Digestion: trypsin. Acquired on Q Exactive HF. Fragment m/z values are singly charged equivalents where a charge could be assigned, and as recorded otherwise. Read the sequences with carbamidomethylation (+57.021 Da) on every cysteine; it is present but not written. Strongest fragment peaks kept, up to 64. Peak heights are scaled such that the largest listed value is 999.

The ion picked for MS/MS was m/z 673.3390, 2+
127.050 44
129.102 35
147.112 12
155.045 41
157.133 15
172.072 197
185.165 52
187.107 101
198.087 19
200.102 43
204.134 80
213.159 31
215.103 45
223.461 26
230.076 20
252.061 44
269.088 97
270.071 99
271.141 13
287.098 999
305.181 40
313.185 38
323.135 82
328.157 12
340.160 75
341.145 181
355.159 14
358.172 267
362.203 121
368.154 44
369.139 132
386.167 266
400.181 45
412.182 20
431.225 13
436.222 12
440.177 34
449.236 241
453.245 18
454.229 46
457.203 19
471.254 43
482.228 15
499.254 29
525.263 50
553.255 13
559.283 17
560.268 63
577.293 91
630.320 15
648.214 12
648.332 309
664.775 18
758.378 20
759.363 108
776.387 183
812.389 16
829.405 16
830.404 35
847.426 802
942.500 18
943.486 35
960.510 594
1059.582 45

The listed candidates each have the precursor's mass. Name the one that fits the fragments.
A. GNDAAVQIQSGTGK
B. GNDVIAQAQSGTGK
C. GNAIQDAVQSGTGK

Answer: B
b and y ions matched to peaks: 9 for A, 15 for B and 7 for C.

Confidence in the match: secure
Fragment ions:
y(1) 147.112
y(2) 204.134
y(3) 305.181
y(4) 362.203
y(5) 449.236
y(6) 577.293
y(7) 648.332
y(8) 776.387
y(9) 847.426
y(10) 960.510
y(11) 1059.582
b(2) 172.072
b(3) 287.098
b(4) 386.167
b(5) 499.254
y(1)-H2O 129.102
y(2)-NH3 187.107
y(5)-H2O 431.225
y(6)-H2O 559.283
y(6)-NH3 560.268
y(7)-H2O 630.320
y(8)-H2O 758.378
y(8)-NH3 759.363
y(9)-NH3 830.404
y(10)-H2O 942.500
y(10)-NH3 943.486
b(2)-NH3 155.045
b(3)-H2O 269.088
b(3)-NH3 270.071
b(4)-H2O 368.154
b(4)-NH3 369.139
b(5)-NH3 482.228
a(4) 358.172
a(5) 471.254
int VI-CO 185.165
int AQ 200.102
int VI 213.159
int DV 215.103
int ND 230.076
int AQA 271.141
int IAQ 313.185